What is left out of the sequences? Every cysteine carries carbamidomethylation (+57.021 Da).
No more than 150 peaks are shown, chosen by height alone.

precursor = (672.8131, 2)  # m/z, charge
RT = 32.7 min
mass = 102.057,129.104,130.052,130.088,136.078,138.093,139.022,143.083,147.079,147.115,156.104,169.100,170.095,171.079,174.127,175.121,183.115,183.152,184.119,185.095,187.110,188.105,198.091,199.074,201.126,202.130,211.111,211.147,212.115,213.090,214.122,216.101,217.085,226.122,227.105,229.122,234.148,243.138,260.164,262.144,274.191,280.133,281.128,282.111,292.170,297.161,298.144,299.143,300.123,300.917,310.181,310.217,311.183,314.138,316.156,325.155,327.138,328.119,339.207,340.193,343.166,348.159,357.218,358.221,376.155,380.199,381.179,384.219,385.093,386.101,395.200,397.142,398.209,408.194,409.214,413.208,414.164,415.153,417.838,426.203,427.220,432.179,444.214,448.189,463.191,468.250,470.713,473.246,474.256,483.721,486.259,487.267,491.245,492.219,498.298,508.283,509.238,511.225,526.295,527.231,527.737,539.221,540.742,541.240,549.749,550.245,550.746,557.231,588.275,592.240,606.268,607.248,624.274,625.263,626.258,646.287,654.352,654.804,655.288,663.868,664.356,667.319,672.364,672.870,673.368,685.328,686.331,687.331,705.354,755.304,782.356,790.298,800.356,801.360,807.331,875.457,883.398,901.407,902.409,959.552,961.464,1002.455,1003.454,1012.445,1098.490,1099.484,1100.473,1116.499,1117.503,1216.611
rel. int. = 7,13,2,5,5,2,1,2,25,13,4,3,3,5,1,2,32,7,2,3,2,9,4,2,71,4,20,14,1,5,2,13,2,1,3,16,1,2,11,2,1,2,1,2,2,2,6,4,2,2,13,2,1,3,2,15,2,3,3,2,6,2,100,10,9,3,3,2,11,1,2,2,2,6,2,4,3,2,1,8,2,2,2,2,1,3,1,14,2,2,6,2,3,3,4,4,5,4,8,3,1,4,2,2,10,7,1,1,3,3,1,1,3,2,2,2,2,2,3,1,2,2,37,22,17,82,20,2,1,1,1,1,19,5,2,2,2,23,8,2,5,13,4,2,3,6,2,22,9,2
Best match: EVNTTDPDYYK
Assignment confidence: 99%
Precursor mass error: +17.5 ppm; Cleavages seen: 9 of 10; From protein: Leucine--tRNA ligase (leuS, A0A2X0SDT2); Location: 123-133; Order not shown by the fragments: E1-V2
Annotated peaks: 102.06 -> a1; 129.10 -> y1-H2O; 130.09 -> y1-NH3; 136.08 -> imm. Y; 147.12 -> y1; 185.10 -> internal DP-CO; 188.11 -> internal NT-CO; 198.09 -> internal NT-H2O; 199.07 -> internal TD-H2O; 201.13 -> a2; 202.13 -> a2 iso1; 211.11 -> b2-H2O; 212.12 -> b2-H2O iso1; 213.09 -> internal DP; 214.12 -> internal VN; 216.10 -> internal NT; 217.09 -> internal TD; 229.12 -> b2; 292.17 -> y2-H2O; 299.14 -> internal YY-CO; 310.18 -> y2; 311.18 -> y2 iso1; 314.14 -> internal TDP; 325.16 -> b3-H2O; 327.14 -> internal YY; 328.12 -> internal DPD; 343.17 -> b3; 376.16 -> internal PDY; 426.20 -> b4-H2O; 432.18 -> internal NTTD; 444.21 -> b4; 473.25 -> y3; 539.22 -> internal PDYY; 549.75 -> y9-H2O(2+); 550.25 -> y9-H2O(2+) iso1; 550.75 -> y9-H2O(2+) iso2; 588.28 -> y4; 667.32 -> y5-H2O; 685.33 -> y5; 686.33 -> y5 iso1; 687.33 -> y5 iso2; 800.36 -> y6; 801.36 -> y6 iso1; 883.40 -> y7-H2O; 901.41 -> y7; 902.41 -> y7 iso1; 1002.46 -> y8; 1003.45 -> y8 iso1; 1098.49 -> y9-H2O; 1116.50 -> y9; 1117.50 -> y9 iso1

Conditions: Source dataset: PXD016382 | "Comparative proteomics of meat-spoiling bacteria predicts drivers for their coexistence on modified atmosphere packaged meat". Recorded for this sample: material: bacterial cells; medium: meat simulation medium; time: exponential growth phase. Digest: trypsin. Spectra were recorded on Q Exactive HF-X using HCD fragmentation.